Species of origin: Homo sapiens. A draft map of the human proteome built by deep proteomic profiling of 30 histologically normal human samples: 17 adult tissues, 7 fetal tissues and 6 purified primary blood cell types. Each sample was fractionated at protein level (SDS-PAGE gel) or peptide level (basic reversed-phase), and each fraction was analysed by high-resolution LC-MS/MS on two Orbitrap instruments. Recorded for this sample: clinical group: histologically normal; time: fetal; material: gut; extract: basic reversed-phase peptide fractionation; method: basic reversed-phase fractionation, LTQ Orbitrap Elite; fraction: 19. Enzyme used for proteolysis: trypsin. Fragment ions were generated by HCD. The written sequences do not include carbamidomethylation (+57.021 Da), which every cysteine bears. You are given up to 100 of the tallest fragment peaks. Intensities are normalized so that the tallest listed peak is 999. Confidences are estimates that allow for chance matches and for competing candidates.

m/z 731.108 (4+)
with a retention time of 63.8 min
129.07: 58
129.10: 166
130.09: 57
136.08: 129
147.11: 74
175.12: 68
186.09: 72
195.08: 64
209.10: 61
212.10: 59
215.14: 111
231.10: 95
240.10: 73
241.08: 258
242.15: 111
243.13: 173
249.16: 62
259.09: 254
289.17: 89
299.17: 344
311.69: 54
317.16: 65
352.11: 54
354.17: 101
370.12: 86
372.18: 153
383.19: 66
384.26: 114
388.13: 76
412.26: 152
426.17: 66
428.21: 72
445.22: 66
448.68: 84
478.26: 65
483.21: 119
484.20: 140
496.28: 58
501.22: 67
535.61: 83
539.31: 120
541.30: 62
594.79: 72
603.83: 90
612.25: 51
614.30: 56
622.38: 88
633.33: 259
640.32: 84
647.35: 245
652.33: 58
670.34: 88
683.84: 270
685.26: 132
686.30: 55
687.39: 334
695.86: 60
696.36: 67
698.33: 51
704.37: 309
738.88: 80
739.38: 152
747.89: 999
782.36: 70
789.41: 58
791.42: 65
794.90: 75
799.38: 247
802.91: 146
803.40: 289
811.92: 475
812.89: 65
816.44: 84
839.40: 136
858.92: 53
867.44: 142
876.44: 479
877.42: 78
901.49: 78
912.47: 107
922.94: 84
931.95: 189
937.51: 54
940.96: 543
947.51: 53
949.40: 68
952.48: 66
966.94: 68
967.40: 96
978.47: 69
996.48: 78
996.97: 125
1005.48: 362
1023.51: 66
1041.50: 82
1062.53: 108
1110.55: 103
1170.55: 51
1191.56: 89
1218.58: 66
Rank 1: LGQLEEELEEEQSNSELLNDRYRK
Confidence: 0.99
Not ruled out: none found
Taxon: Homo sapiens; Residues whose order the peaks leave open: L1-Q3, L17-D20, R21-R23
Peak assignments: 747.89 is y12++, 940.96 is y15++, 876.44 is y14++, 811.92 is y13++, 1005.48 is y16++, 299.17 is b3, 704.37 is y11++, 803.40 is y13-NH3++, 241.08 is int EE-H2O, 259.09 is int EE, 799.38 is b7, 647.35 is y10++, 931.95 is y15-H2O++, 243.13 is int LE, 129.10 is y1-H2O, 372.18 is int LEE, 412.26 is b4, 739.38 is y12-NH3++, 802.91 is y13-H2O++, 867.44 is y14-H2O++, 136.08 is Y immonium, 996.97 is y16-NH3++, 539.31 is y8++, 384.26 is a4, 242.15 is int QL, 215.14 is int LE-CO, 912.47 is b8, 354.17 is int LEE-H2O, 231.10 is int EE-CO, 603.83 is y9++, 622.38 is y4, 670.34 is b6, 370.12 is int EEE-H2O, 1041.50 is b9, 738.88 is y12-H2O++, 996.48 is y16-H2O++, 388.13 is int EEE, 147.11 is y1, 186.09 is int GQ, 428.21 is int GQLE, 782.36 is b7-NH3, 696.36 is y11-NH3++ 13C, 501.22 is int LEEE, 541.30 is b5, 695.86 is y11-NH3++, 652.33 is b6-H2O, 130.09 is y1-NH3, 311.69 is y4++, 947.51 is y7-NH3, 1170.55 is b10